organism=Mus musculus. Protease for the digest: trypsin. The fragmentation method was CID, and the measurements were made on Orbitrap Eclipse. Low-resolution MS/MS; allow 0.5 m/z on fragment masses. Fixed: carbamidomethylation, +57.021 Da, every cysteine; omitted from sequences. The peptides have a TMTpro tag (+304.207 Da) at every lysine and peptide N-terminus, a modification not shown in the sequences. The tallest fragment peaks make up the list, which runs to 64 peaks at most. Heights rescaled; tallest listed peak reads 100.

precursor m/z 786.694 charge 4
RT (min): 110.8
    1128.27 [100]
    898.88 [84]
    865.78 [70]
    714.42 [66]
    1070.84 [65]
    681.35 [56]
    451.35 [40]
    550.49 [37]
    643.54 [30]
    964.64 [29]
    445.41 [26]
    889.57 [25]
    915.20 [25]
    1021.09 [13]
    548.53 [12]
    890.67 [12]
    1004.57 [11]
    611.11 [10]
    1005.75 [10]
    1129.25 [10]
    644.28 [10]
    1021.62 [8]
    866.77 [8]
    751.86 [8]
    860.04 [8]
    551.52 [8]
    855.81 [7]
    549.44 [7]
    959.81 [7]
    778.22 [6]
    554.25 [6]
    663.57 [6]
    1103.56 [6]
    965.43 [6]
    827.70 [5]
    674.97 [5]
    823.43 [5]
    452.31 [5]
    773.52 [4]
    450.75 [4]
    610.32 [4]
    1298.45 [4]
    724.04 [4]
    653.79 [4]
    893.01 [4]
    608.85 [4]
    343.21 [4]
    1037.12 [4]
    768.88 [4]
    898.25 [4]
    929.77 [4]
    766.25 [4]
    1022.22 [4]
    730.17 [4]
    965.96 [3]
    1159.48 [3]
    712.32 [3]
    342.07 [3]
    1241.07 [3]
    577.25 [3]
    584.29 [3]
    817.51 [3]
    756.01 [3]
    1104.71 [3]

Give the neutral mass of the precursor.
The calculation (m/z − 1.00728) × 4 returns 3142.747 Da.

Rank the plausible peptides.
YVDHVSQVEPVDGVVLVDPELVK
Conf.: very high, 99%

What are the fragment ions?
- y1, 451.35
- y2, 550.49
- y3, 663.57
- y5, 889.57
- y5 2+, 445.41
- y6, 1004.57
- b9 2+, 681.35
- b13 2+, 865.78
- b14 2+, 915.20
- b15 2+, 964.64
- b16 2+, 1021.09
- b17 2+, 1070.84
- b18 2+, 1128.27
- y1 isotope, 452.31
- y2 isotope, 551.52
- y5 isotope, 890.67

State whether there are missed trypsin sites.
Count: 0.